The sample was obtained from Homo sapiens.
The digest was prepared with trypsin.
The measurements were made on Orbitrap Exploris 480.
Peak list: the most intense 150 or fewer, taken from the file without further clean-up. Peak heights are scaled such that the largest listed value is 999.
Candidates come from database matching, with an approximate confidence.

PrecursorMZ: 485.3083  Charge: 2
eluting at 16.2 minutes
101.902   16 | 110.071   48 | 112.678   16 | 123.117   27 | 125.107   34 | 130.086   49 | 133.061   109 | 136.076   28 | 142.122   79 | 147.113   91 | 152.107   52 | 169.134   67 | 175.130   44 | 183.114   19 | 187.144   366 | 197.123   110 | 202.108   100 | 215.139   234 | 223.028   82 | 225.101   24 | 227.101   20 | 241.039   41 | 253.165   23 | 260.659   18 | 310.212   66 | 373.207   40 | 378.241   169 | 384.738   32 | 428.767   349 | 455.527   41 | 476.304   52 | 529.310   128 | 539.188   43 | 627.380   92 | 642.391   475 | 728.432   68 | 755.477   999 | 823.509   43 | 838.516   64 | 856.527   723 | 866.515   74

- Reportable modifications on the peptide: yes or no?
  No modification to report.

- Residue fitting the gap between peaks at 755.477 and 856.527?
  That is a gap of 101.050, so it matches threonine (T) (residue mass 101.048).

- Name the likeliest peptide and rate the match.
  {"LTLLRPEK": "high, 99%"}

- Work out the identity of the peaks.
  - y1, 147.113
- y3, 373.207
- y4, 529.310
- y5, 642.391
- y6, 755.477
- y6(2+), 378.241
- y7, 856.527
- y7(2+), 428.767
- b2, 215.139
- b7, 823.509
- y1-17, 130.086
- y7-18, 838.516
- b3-18, 310.212
- a2, 187.144
- p-18(2+), 476.304
- int. PE, 227.101

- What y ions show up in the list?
  y1, y3, y4, y5, y6 and y7.

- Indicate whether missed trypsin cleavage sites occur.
  Missed cleavages: none.